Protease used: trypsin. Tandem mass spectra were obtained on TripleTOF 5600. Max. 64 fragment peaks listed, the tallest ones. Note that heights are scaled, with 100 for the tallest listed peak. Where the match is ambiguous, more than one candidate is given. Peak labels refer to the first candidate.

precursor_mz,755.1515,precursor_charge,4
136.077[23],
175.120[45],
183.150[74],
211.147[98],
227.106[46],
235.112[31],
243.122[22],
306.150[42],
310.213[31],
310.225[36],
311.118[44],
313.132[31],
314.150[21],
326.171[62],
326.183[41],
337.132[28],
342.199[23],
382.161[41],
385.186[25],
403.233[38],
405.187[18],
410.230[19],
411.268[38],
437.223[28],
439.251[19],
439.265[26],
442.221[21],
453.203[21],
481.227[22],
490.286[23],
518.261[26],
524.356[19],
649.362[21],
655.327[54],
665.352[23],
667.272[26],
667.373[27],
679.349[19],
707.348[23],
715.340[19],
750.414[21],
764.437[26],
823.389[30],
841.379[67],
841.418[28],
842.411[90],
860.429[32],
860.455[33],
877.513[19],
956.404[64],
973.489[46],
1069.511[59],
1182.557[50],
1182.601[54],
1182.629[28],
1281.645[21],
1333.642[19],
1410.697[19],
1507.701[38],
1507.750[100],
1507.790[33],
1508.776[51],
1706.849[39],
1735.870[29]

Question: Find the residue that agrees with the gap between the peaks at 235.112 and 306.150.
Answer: The gap comes to 71.038. The residue that fits is alanine (A), residue mass 71.037.

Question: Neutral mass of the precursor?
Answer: 3016.577 Da [(m/z − 1.00728) × 4].

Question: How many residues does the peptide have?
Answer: 28 amino acid residues.

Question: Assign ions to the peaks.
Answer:
y13 1507.750
b9-H2O 842.411
y7 841.379
y8 956.404
int(VEP) 326.171
y9 1069.511
y5 655.327
y10 1182.557
y17++ 973.489
y1 175.120
b3 306.150
y3 403.233
b9 860.429
b2 235.112
int(LVP) 310.213
y7-H2O 823.389
y15 1735.870
int(PEVLLD) 667.373
y4 518.261
int(AQNA) 385.186
immonium Y 136.077
int(PIVEPE) 665.352
int(AQN) 314.150
y11 1281.645
y12 1410.697
b7-NH3 715.340

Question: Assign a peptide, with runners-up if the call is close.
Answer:
#1 YAAIAQNAGLVPIVEPEVLLDGEHDIDR - 0.99

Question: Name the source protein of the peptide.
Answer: Fructose-bisphosphate aldolase 1, chloroplastic (ALDCHL, Q42690), residues 190 to 217.

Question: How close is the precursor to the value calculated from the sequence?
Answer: Calculated m/z 755.1449 implies an error of +8.7 ppm.

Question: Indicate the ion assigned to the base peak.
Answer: The peak at m/z 1507.750 comes from y13, that is, the last 13 residues (PEVLLDGEHDIDR), charge 1+.

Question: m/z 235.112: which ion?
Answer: The ion observed at m/z 235.112 is b2. It represents the first 2 residues (YA), charge 1+.